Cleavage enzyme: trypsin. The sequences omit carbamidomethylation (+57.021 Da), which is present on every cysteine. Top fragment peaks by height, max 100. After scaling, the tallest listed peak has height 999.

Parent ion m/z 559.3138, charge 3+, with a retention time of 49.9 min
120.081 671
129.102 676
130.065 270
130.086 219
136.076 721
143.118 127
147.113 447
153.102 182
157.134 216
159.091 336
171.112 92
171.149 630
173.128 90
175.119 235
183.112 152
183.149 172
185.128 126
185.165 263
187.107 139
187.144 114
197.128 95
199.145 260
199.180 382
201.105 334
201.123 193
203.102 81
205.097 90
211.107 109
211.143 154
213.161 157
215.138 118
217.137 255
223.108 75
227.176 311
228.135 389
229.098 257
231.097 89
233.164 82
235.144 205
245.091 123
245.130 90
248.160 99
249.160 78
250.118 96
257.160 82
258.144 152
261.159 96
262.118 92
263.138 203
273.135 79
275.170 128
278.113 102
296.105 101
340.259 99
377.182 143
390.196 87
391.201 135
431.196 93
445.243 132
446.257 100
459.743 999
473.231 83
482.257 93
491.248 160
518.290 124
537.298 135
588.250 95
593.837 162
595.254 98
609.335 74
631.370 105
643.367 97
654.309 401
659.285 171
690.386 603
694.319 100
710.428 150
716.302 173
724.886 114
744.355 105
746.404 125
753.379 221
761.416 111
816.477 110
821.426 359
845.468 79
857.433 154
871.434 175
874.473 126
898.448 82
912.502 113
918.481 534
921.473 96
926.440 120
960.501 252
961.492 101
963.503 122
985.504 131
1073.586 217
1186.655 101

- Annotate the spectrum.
  147.113 y1 +K
275.170 y2 +Q
390.196 y3 +D
518.290 y4 +K
631.370 y5 +I
845.468 y7 +DV
960.501 y8 +D
1073.586 y9 +I
537.298 y9^2
1186.655 y10 +I
593.837 y10^2
643.367 y11^2 +V
228.135 b2 +IN
391.201 b3 +Y
129.102 y1-H2O
130.086 y1-NH3
257.160 y2-H2O
258.144 y2-NH3
211.107 b2-NH3
473.231 b4-NH3
136.076 imm. Y

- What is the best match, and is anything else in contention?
  INYVIIDDVIKDQK (secure)

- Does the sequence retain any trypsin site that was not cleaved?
  The count is 1, after K11.